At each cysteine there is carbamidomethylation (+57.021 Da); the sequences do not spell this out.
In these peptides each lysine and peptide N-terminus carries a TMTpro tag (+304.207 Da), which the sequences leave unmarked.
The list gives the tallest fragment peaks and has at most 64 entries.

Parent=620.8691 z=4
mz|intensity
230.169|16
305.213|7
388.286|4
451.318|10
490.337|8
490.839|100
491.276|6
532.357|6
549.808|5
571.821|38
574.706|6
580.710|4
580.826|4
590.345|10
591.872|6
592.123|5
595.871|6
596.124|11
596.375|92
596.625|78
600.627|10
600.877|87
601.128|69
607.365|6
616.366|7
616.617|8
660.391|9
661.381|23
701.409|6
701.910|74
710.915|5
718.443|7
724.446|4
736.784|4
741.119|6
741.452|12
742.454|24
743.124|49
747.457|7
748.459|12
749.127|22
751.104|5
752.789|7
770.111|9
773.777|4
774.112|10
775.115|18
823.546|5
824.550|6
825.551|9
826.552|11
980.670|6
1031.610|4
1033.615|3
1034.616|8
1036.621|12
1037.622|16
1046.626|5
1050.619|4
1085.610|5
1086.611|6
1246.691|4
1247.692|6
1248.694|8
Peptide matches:
#1 GEVAPKET[Phospho]PKK - 99%
Calculated monoisotopic mass: 2479.4558 Da
Error: -3.4 ppm
Order not shown by the fragments: G1-E2, P5-K6, P9-K10
Assigned peaks: whole tag at 305.213; y1 at 451.318; y3(2+) at 490.839; b2 at 491.276; y4-H3PO4(2+) at 532.357; b3 at 590.345; b6(2+) at 595.871; precursor-H3PO4(4+) at 596.375; precursor-H3PO4(4+) M+1 at 596.625; y7(3+) at 607.365; precursor-H2O(4+) at 616.366; precursor-NH3(4+) at 616.617; b7(2+) at 660.391; b4 at 661.381; b8-H3PO4(2+) at 701.910; y3 at 980.670

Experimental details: Protease: trypsin. Peptides were fragmented with HCD.